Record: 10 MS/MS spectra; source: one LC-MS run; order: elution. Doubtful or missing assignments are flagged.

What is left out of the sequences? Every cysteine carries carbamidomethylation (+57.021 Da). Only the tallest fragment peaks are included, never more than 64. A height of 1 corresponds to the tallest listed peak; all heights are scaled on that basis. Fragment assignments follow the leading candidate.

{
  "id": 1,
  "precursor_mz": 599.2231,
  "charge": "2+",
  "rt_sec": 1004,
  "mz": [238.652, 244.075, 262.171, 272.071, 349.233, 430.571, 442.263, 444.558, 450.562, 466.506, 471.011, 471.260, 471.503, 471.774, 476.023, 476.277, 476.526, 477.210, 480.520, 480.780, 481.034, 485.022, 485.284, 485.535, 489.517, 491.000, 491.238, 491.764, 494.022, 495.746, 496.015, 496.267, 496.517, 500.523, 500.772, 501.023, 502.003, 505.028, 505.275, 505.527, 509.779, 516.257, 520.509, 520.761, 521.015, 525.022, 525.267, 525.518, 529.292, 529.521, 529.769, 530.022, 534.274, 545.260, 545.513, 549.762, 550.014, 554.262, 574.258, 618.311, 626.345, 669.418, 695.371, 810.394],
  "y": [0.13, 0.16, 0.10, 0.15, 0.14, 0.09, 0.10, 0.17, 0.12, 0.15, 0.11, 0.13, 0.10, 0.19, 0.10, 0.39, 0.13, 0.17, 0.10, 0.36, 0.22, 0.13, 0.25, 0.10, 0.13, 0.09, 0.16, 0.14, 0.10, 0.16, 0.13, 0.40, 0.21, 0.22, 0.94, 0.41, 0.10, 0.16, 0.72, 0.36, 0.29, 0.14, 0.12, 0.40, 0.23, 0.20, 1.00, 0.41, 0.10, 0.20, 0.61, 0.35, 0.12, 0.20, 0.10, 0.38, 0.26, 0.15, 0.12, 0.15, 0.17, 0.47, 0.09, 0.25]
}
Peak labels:
442.263  y3
529.292  y4
626.345  y5
262.171  y2-NH3
695.371  y6-H3PO4
810.394  y7-H3PO4
272.071  b2-H2O
Possible sequences:
  ECDS[Phospho]PSYQK[Label:2H(4)], probability 0.85
  other, probability 0.15
Modifications: phosphorylation on S4 and a SILAC label on K9
Cleavages seen: 3 of 8
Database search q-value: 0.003
Stretches of unproven order: E1-S4, Y7-K9

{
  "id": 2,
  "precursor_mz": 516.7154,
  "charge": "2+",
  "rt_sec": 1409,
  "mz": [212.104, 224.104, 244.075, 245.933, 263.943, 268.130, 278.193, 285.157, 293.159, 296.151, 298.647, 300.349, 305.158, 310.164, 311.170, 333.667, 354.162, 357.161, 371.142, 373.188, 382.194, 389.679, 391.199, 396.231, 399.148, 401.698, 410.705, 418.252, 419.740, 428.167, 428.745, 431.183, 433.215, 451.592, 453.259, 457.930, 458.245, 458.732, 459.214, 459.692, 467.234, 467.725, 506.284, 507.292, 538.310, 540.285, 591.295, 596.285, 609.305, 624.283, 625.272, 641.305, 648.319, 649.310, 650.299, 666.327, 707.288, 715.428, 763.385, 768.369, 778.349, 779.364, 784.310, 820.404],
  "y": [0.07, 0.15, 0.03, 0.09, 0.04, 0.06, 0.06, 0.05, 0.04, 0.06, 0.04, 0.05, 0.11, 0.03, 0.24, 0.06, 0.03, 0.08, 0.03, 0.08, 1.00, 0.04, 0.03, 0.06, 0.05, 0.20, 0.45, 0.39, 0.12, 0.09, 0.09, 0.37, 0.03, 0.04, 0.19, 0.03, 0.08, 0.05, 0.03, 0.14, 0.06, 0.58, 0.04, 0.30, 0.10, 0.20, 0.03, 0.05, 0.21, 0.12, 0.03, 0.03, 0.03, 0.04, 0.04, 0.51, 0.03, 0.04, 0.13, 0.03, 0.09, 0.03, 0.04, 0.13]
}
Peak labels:
311.170  y2
507.292  y4
768.369  y6
433.215  y7++
293.159  y2-H2O
650.299  y5-NH3
268.130  b3-H3PO4
428.167  b4-H3PO4
624.283  b6-H3PO4
784.310  b7-H3PO4
467.725  parent-H3PO4++
Possible sequences:
  S[Phospho]PTCPVCK[Label:2H(4)], probability 0.99
Modifications: phosphorylation on S1 and a SILAC label on K8
Cleavages seen: 4 of 7
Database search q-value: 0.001
Stretches of unproven order: T3-C4, P5-V6, C7-K8

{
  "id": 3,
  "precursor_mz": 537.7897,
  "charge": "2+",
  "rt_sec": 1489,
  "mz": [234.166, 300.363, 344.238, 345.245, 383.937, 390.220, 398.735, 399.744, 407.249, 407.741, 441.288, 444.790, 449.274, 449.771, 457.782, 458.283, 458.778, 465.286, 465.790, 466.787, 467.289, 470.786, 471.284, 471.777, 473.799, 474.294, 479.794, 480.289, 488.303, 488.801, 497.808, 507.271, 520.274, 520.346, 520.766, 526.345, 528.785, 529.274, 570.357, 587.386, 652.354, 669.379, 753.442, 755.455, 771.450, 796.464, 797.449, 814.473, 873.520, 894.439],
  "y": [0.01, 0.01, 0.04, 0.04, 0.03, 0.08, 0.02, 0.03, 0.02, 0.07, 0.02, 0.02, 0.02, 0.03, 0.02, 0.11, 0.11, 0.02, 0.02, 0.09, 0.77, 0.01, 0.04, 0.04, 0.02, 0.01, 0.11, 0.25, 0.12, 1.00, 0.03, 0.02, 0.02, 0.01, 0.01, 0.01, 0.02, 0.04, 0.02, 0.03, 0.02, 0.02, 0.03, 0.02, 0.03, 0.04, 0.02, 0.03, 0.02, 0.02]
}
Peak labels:
587.386  y4
234.166  b2
894.439  b7
570.357  y4-NH3
814.473  y7-H3PO4
407.741  y7-H3PO4++
390.220  b4-H3PO4
796.464  b7-H3PO4
398.735  b7-H3PO4++
488.801  parent-H3PO4++
528.785  parent-H2O++
529.274  parent-NH3++
407.249  internal-PFR[Label:13C(6)]
Possible sequences:
  R[Label:13C(6)]ASS[Phospho]PFR[Label:13C(6)]R[Label:13C(6)], probability 0.65
  R[Label:13C(6)]AS[Phospho]SPFR[Label:13C(6)]R[Label:13C(6)], probability 0.10
  other, probability 0.25

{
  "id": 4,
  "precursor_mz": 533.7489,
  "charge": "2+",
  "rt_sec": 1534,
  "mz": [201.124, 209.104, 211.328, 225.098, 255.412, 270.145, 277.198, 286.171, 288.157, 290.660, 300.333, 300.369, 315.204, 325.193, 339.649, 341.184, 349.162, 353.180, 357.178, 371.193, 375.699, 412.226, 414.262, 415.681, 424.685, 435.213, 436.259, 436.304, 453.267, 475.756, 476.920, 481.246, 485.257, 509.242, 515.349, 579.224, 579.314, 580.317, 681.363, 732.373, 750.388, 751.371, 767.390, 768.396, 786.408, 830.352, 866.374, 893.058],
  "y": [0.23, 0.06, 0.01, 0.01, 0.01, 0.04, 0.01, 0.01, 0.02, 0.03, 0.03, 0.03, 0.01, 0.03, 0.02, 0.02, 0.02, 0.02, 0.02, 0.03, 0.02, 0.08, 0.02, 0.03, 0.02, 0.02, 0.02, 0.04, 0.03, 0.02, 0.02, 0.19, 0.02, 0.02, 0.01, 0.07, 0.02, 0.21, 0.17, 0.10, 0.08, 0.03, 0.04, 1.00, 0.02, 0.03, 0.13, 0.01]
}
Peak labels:
325.193  y3
412.226  y4
579.224  y5
339.649  y6++
866.374  y8
201.124  b2
288.157  b3
481.246  y5-H3PO4
580.317  y6-H3PO4
290.660  y6-H3PO4++
681.363  y7-H3PO4
341.184  y7-H3PO4++
768.396  y8-H3PO4
424.685  y8-H2O++
270.145  b3-H2O
371.193  b4-H2O
Possible sequences:
  SISTVS[Phospho]SGSR[Label:13C(6)], probability 0.98
Modifications: phosphorylation on S6 and a heavy SILAC label on R10
Cleavages seen: 6 of 9
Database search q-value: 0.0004
Species: Homo sapiens
Stretches of unproven order: S1-I2, G8-R10

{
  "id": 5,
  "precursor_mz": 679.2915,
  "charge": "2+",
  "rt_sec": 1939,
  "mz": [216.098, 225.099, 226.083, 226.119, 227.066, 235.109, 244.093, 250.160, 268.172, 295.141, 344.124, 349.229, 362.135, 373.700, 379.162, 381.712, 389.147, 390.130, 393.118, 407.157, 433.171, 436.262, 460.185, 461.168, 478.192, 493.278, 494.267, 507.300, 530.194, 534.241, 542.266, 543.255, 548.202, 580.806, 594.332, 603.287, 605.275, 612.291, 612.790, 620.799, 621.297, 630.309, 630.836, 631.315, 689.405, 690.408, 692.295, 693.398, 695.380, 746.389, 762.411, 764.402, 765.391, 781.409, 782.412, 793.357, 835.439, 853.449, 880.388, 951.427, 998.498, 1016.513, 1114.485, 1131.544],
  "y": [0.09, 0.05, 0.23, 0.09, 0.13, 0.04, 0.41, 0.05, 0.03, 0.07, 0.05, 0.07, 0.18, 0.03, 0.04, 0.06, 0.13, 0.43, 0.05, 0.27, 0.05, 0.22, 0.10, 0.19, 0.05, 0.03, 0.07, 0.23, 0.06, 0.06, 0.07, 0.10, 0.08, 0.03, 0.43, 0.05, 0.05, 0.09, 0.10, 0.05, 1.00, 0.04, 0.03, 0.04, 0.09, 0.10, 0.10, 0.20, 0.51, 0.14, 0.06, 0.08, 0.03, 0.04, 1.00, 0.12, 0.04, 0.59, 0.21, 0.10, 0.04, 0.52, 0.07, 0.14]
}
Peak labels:
534.241  y4
605.275  y5
793.357  y7
880.388  y8
951.427  y9
1114.485  y10
244.093  b2
407.157  b3
478.192  b4
250.160  y2-H3PO4
349.229  y3-H3PO4
436.262  y4-H3PO4
507.300  y5-H3PO4
594.332  y6-H3PO4
695.380  y7-H3PO4
782.412  y8-H3PO4
853.449  y9-H3PO4
1016.513  y10-H3PO4
1131.544  y11-H3PO4
226.083  b2-H2O
227.066  b2-NH3
389.147  b3-H2O
390.130  b3-NH3
460.185  b4-H2O
461.168  b4-NH3
548.202  b5-NH3
216.098  a2
379.162  a3
630.309  parent-H3PO4++
235.109  internal-YA
Possible sequences:
  QDYASTSASVS[Phospho]R[Label:13C(6)], probability 0.85
  QDYASTSAS[Phospho]VSR[Label:13C(6)], probability 0.10
Modifications: phosphorylation on S11 and a heavy SILAC label on R12
Cleavages seen: 6 of 11
Species: Homo sapiens
Stretches of unproven order: Q1-D2, T6-S7, S9-R12

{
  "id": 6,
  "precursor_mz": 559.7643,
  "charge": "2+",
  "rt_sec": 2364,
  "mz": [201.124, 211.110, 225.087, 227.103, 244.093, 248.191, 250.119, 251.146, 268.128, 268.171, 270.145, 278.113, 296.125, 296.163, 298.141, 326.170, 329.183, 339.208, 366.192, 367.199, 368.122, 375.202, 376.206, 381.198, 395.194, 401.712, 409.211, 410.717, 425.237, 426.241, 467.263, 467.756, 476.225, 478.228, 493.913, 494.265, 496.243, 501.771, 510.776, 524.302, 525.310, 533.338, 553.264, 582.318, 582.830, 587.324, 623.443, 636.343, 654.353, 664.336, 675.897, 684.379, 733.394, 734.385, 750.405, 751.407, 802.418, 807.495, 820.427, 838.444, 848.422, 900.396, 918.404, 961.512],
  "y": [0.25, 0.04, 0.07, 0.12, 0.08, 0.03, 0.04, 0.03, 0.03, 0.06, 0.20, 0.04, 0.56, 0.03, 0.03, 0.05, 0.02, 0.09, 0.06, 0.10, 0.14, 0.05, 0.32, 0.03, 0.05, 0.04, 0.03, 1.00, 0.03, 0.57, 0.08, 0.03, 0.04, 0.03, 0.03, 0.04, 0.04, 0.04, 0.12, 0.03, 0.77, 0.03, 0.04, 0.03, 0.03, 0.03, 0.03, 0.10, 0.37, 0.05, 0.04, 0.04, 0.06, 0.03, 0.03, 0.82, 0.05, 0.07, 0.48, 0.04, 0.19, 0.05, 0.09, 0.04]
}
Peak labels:
268.171  y2
339.208  y3
426.241  y4
525.310  y5
654.353  y6
751.407  y7
376.206  y7++
918.404  y8
201.124  b2
368.122  b3
251.146  y2-NH3
409.211  y4-NH3
636.343  y6-H2O
733.394  y7-H2O
734.385  y7-NH3
820.427  y8-H3PO4
900.396  y8-H2O
410.717  y8-H3PO4++
467.263  y9-H3PO4++
270.145  b3-H3PO4
367.199  b4-H3PO4
496.243  b5-H3PO4
510.776  parent-H3PO4++
227.103  internal-PE
326.170  internal-PEV
Possible sequences:
  SIS[Phospho]PEVSASR[Label:13C(6)], probability 0.99
Modifications: phosphorylation on S3 and a heavy SILAC label on R10
Cleavages seen: 7 of 9
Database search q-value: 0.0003
Species: Homo sapiens
Stretches of unproven order: S1-I2, S9-R10

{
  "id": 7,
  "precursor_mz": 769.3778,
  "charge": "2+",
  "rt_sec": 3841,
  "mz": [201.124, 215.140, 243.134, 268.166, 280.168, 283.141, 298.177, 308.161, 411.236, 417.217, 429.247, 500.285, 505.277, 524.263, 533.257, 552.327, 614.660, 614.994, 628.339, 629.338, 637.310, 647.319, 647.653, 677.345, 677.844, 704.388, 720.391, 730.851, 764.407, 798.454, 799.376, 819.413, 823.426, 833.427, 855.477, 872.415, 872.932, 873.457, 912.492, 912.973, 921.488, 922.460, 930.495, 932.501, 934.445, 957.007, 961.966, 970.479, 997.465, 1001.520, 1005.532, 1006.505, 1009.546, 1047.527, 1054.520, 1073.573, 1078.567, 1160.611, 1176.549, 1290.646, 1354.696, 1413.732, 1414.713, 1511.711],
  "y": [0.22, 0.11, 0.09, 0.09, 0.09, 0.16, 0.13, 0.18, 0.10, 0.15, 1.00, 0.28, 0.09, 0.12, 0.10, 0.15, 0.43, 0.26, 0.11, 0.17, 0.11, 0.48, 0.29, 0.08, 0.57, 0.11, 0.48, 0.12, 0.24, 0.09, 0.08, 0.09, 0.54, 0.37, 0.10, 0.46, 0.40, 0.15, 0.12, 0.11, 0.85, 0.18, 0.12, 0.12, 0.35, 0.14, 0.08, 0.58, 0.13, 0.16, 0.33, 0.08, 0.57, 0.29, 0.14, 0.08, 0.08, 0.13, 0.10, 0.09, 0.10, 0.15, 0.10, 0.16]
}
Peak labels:
704.388  y6
819.413  y7
934.445  y8
1047.527  y9
524.263  y9++
1160.611  y10
629.338  y11++
280.168  b3-H3PO4
873.457  b8-H3PO4
720.391  parent-H3PO4++
Possible sequences:
  IS[Phospho]PLIDDHSSLEK[Label:2H(4)], probability 0.85
  other, probability 0.15
Modifications: phosphorylation on S2 and a SILAC label on K13
Cleavages seen: 6 of 12
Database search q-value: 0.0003
Species: Homo sapiens
Stretches of unproven order: I1-S2, H8-K13

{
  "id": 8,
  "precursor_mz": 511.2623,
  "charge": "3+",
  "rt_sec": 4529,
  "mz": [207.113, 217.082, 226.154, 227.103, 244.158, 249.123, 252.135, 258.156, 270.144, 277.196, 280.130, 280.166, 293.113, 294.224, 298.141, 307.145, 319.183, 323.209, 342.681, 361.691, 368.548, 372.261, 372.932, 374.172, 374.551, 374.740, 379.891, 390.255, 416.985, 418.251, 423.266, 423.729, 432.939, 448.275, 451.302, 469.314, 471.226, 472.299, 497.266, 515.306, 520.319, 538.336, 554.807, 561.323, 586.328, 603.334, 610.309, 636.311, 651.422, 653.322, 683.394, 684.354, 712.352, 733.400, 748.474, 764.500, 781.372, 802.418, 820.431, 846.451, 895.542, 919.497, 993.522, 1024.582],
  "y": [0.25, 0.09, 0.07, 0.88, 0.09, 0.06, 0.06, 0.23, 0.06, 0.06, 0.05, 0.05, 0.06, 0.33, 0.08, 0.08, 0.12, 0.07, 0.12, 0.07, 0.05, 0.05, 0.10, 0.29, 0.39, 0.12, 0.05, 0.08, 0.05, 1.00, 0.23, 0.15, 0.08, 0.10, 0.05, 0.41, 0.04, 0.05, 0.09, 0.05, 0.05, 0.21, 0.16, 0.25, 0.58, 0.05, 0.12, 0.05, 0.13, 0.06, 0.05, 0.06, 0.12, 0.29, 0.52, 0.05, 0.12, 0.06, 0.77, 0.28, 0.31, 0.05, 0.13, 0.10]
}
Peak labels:
294.224  y2
423.266  y3
586.328  y4
733.400  y5
820.431  y6
919.497  y7
307.145  b5++
712.352  b6
277.196  y2-NH3
802.418  y6-H2O
319.183  b3-H3PO4
418.251  b4-H3PO4
515.306  b5-H3PO4
258.156  b5-H3PO4++
298.141  b5-H2O++
781.372  b7-H2O
684.354  a6
Possible sequences:
  SR[Label:13C(6)]S[Phospho]VPVSFYEIR[Label:13C(6)], probability 0.75
  S[Phospho]R[Label:13C(6)]SVPVSFYEIR[Label:13C(6)], probability 0.25
Species: Homo sapiens

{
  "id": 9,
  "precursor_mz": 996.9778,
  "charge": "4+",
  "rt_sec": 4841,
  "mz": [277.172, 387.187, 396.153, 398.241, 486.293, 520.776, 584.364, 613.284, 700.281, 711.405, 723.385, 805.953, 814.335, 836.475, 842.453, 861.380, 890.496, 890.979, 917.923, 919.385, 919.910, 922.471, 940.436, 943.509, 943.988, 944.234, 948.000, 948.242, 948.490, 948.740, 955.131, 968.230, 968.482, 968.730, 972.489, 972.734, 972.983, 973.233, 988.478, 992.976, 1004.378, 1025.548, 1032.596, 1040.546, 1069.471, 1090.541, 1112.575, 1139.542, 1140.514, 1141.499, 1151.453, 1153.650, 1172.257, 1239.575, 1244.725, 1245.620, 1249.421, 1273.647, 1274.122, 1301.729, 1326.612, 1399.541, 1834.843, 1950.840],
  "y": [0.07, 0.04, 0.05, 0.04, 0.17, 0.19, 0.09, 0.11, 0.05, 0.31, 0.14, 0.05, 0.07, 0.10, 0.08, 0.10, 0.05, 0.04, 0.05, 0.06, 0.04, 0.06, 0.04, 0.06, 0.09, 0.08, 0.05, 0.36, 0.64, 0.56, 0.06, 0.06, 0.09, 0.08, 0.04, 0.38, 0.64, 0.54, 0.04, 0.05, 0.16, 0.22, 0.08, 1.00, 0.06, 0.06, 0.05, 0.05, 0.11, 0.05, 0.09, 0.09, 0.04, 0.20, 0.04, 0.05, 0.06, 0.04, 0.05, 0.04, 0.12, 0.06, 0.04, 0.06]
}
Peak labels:
723.385  y9
836.475  y10
1032.596  y12
948.000  y19++
277.172  b2
584.364  b5
1139.542  y22-H3PO4++
972.489  parent-H3PO4++++
Possible sequences:
  NR[Label:13C(6)]PPLPAGTNSK[Label:2H(4)]GPPDFS[Phospho]S[Phospho]DEER[Label:13C(6)]EPTPVLGSGAAAAGR[Label:13C(6)], probability 0.10
  NR[Label:13C(6)]PPLPAGTNSK[Label:2H(4)]GPPDFSS[Phospho]DEER[Label:13C(6)]EPT[Phospho]PVLGSGAAAAGR[Label:13C(6)], probability 0.10
  NR[Label:13C(6)]PPLPAGTNS[Phospho]K[Label:2H(4)]GPPDFSS[Phospho]DEER[Label:13C(6)]EPTPVLGSGAAAAGR[Label:13C(6)], probability 0.05
  NR[Label:13C(6)]PPLPAGTNSK[Label:2H(4)]GPPDFS[Phospho]SDEER[Label:13C(6)]EPT[Phospho]PVLGSGAAAAGR[Label:13C(6)], probability 0.05
  other, probability 0.70

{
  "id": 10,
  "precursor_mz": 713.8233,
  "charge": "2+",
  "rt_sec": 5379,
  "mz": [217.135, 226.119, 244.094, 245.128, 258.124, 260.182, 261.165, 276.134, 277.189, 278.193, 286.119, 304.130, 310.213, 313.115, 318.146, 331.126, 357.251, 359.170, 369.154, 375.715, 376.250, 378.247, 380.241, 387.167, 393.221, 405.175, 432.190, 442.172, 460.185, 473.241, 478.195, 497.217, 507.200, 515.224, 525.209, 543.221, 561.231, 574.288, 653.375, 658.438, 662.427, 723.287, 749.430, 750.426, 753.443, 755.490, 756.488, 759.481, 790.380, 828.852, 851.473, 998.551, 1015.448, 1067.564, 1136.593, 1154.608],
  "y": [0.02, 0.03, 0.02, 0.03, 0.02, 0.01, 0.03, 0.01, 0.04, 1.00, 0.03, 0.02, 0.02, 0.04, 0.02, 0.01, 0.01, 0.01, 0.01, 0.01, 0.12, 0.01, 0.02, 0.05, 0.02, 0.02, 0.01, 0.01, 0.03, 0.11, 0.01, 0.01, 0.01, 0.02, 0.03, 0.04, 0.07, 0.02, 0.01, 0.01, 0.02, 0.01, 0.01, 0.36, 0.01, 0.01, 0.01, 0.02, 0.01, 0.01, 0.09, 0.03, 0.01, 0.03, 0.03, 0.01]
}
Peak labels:
278.193  y2
393.221  y3
653.375  y5
750.426  y6
375.715  y6++
851.473  y7
998.551  y8
260.182  y2-H2O
261.165  y2-NH3
1067.564  y9-H3PO4
1154.608  y10-H3PO4
244.094  b3-H2O
331.126  b4-H3PO4
478.195  b5-H3PO4
217.135  internal-PF-CO
245.128  internal-PF
473.241  internal-PFID
Possible sequences:
  SSSS[Phospho]FTPFIDPR[Label:13C(6)], probability 0.60
  SSS[Phospho]SFTPFIDPR[Label:13C(6)], probability 0.20
  S[Phospho]SSSFTPFIDPR[Label:13C(6)], probability 0.10
  SS[Phospho]SSFTPFIDPR[Label:13C(6)], probability 0.05
Species: Homo sapiens

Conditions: Taxon: Homo sapiens. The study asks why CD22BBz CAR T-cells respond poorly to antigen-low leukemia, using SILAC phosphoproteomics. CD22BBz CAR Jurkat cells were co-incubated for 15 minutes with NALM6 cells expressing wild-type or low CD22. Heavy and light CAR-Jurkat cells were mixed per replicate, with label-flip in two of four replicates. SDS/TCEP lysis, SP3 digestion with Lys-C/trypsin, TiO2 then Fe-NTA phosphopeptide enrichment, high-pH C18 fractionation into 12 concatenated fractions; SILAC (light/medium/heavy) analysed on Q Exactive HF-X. The enzyme used for digestion was trypsin. Note that the data were acquired on Q Exactive HF-X with HCD fragmentation.